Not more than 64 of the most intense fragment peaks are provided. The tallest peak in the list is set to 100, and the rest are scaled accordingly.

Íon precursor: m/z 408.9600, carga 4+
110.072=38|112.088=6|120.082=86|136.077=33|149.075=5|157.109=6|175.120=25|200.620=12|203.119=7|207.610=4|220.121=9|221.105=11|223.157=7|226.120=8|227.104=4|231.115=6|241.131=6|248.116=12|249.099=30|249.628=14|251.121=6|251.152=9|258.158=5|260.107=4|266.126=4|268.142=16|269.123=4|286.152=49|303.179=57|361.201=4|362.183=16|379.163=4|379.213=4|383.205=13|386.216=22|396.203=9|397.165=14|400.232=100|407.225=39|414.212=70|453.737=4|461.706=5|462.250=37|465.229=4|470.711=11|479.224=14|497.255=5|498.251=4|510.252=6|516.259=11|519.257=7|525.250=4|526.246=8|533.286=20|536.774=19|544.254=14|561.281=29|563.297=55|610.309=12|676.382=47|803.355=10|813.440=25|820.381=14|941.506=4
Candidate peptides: {"REQFMQHLYPQR": "almost certain, 99%"}
Modified residues: none; Elemental formula: C72H109N23O19S; Monoisotopic mass: 1631.7991 Da; Matched intensity: 80%; Cleavages seen: 10 of 11; Residues whose order the peaks leave open: R1-E2
Peak annotations: {"175.120": "y1 +R", "303.179": "y2 +Q", "400.232": "y3 +P", "200.620": "y3^2", "563.297": "y4 +Y", "676.382": "y5 +L", "813.440": "y6 +H", "407.225": "y6^2", "941.506": "y7 +Q", "536.774": "y8^2 +M", "610.309": "y9^2 +F", "286.152": "b2 +RE", "414.212": "b3 +Q", "207.610": "b3^2", "561.281": "b4 +F", "820.381": "b6 +MQ", "479.224": "b7^2 +H", "157.109": "y1-H2O", "383.205": "y3-NH3", "268.142": "b2-H2O", "269.123": "b2-NH3", "396.203": "b3-H2O", "544.254": "b4-NH3", "803.355": "b6-NH3", "470.711": "b7-NH3^2", "258.158": "a2", "386.216": "a3", "533.286": "a4", "223.157": "int HL-CO", "226.120": "int PQ", "251.152": "int HL", "260.107": "int MQ", "266.126": "int QH", "379.213": "int QHL", "397.165": "int MQH", "510.252": "int MQHL", "110.072": "imm H", "112.088": "imm R-NH3", "120.082": "imm F", "136.077": "imm Y"}

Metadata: The biological material was derived from Homo sapiens. Ions fragmented via HCD.